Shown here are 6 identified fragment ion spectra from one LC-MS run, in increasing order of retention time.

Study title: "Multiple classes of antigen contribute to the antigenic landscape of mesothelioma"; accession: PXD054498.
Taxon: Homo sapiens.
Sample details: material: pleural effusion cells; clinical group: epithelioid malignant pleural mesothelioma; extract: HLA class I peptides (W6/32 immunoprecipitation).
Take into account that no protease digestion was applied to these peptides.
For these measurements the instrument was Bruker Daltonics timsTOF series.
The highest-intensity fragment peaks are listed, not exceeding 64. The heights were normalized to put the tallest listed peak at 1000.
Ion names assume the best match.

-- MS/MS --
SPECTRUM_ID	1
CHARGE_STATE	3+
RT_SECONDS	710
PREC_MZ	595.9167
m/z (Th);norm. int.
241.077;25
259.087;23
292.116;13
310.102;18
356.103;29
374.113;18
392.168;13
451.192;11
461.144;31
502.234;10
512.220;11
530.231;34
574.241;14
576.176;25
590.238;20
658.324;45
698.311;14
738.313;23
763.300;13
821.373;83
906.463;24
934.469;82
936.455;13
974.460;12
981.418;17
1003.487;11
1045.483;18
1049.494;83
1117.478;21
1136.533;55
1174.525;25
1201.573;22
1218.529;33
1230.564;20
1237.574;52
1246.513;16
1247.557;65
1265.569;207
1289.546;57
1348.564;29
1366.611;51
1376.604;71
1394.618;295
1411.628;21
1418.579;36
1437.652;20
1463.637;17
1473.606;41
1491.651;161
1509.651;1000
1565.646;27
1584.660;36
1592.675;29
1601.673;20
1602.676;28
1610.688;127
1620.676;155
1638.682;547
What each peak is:
  1565.646 y13
  530.231 b5
  658.324 b6
  934.469 b8
  1049.494 b9
  1136.533 b10
  1265.569 b11
  1394.618 b12
  1509.651 b13
  1638.682 b14
  259.087 y2-18
  374.113 y3-18
  512.220 b5-18
  1247.557 b11-18
  1376.604 b12-18
  1620.676 b14-18
  502.234 a5
  906.463 a8
  1237.574 a11
  1366.611 a12
  1610.688 a14
  590.238 p-17^3+
  461.144 internal DSEE
Candidate: GYATHKYLDSEEDEE, probability 99%
Calculated monoisotopic mass: 1784.7377 Da
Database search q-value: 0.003
Protein match: Interferon alpha-inducible protein 6 (IFI6, P09912)

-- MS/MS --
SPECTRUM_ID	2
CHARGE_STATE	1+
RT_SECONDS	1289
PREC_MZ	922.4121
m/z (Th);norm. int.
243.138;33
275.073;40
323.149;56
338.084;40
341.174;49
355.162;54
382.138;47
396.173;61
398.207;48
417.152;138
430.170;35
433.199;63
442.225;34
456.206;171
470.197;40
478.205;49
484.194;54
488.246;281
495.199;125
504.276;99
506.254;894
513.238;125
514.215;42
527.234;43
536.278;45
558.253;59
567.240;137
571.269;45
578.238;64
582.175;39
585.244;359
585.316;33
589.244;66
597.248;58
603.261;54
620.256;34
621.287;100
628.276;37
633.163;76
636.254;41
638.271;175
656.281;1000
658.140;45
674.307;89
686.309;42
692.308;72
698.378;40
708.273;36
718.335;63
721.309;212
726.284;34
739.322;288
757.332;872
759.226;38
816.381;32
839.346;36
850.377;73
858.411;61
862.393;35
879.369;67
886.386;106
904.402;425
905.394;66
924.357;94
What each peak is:
  506.254 y5
  621.287 y6
  692.308 y7
  417.152 b4
  514.215 b5
  585.244 b6
  656.281 b7
  757.332 b8
  488.246 y5-18
  603.261 y6-18
  674.307 y7-18
  567.240 b6-18
  638.271 b7-18
  739.322 b8-18
  904.402 p-18
  905.394 p-17
  341.174 internal PAAT
  355.162 internal ADPA
Candidate: TEADPAATF, probability 99%
Calculated monoisotopic mass: 921.4080 Da
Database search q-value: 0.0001
Protein match: LLGL scribble cell polarity complex component 2 (LLGL2, Q6P1M3)

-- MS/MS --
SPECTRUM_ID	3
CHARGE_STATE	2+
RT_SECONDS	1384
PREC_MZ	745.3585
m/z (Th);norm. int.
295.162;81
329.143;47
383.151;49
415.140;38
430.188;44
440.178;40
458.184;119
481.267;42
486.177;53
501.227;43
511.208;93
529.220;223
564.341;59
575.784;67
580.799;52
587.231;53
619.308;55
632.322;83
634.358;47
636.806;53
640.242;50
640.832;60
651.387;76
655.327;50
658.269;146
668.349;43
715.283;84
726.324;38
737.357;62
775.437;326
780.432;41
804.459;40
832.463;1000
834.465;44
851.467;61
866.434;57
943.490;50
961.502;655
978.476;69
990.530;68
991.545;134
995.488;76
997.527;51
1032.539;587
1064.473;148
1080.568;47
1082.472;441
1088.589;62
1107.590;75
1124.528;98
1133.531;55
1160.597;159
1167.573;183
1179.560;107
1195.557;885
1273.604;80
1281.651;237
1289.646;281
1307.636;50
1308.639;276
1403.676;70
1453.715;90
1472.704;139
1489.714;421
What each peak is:
  295.162 y2
  564.341 y4
  775.437 y6
  832.463 y7
  961.502 y8
  1032.539 y9
  1160.597 y10
  580.799 y10^2+
  1289.646 y11
  458.184 b4
  529.220 b5
  658.269 b6
  715.283 b7
  1082.472 b10
  1195.557 b11
  1308.639 b12
  943.490 y8-18
  636.806 y11-17^2+
  440.178 b4-18
  511.208 b5-18
  640.242 b6-18
  1064.473 b10-18
  430.188 a4
  501.227 a5
  1167.573 a11
  1489.714 p
  329.143 internal EQA
Candidate: AEEQAEGPNRLLY, probability 99%
Calculated monoisotopic mass: 1488.7209 Da
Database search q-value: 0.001
Protein match: Lysophospholipid acyltransferase LPCAT4 (LPCAT4, Q643R3)

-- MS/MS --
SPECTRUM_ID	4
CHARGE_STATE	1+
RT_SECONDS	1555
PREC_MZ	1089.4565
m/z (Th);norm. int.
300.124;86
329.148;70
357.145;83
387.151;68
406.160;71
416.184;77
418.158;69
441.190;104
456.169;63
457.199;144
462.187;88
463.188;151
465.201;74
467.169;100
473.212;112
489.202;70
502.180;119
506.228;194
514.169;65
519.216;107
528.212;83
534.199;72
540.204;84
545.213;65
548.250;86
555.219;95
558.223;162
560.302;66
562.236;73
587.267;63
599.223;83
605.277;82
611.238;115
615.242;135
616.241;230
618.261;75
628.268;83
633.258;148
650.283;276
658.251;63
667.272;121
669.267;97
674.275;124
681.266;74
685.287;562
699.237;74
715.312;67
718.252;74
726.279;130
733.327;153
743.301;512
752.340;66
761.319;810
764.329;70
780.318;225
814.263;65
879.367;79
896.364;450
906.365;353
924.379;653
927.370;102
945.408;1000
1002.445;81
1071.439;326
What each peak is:
  329.148 y2
  457.199 y3
  628.268 y6
  685.287 y7
  945.408 y9
  462.187 b5
  519.216 b6
  633.258 b8
  761.319 b9
  924.379 b10
  611.238 y6-17
  558.223 b7-18
  615.242 b8-18
  743.301 b9-18
  906.365 b10-18
  733.327 a9
  1071.439 p-18
  300.124 internal GGGQ
  489.202 internal PYGGGG
Candidate: SGPYGGGGQYF, probability 99%
Calculated monoisotopic mass: 1088.4563 Da
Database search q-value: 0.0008

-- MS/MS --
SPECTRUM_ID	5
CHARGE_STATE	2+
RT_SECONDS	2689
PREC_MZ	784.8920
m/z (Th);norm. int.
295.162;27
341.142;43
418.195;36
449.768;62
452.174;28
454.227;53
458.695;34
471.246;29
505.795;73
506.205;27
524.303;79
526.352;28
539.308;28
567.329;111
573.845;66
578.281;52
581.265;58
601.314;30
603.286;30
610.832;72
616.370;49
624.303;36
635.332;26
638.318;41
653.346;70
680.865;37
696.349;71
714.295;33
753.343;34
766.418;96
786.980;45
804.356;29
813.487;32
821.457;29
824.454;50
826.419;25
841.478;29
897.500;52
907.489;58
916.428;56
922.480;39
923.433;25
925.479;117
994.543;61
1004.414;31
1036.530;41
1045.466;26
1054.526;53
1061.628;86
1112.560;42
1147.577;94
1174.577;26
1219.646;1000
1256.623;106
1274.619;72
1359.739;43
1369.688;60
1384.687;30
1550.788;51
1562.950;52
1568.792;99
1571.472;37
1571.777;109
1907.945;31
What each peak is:
  295.162 y2
  524.303 y4
  653.346 y5
  766.418 y6
  994.543 y8
  1219.646 y10
  916.428 b8
  1045.466 b9
  1274.619 b11
  635.332 y5-18
  601.314 y10-18^2+
  578.281 b10-18^2+
  1256.623 b11-18
  1369.688 b12-18
  341.142 internal PQD
  454.227 internal PQDL
  471.246 internal DLIE
  696.349 internal PQDLIE
Candidate: GYEPQDLIEKTLY, probability 99%
Calculated monoisotopic mass: 1567.7770 Da
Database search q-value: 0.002

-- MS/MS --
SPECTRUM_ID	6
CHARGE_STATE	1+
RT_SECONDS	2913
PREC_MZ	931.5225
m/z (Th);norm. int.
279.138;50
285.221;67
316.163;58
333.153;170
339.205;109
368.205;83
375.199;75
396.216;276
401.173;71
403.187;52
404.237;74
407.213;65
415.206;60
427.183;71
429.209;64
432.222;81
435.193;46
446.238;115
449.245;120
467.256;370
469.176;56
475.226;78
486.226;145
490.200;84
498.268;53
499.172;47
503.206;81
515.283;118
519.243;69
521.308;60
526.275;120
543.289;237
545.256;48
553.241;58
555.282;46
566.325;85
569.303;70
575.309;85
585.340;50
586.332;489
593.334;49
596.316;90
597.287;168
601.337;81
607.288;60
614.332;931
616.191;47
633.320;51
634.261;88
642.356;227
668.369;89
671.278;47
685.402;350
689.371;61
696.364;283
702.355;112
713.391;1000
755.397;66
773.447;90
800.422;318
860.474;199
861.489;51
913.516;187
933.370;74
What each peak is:
  593.334 y5
  860.474 y8
  339.205 b4
  467.256 b5
  614.332 b6
  713.391 b7
  800.422 b8
  575.309 y5-18
  633.320 y6-17
  449.245 b5-18
  596.316 b6-18
  597.287 b6-17
  696.364 b7-17
  586.332 a6
  685.402 a7
  913.516 p-18
  333.153 internal GQF
  375.199 internal QFV
  396.216 internal PLGQ
  432.222 internal GQFV
  446.238 internal LGQF
  543.289 internal PLGQF
  642.356 internal PLGQFV
  861.489 y8 13C
Candidate: APLGQFVSL, probability 99%
Calculated monoisotopic mass: 930.5175 Da
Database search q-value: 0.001
Protein match: RING finger protein 44 (RNF44, Q7L0R7)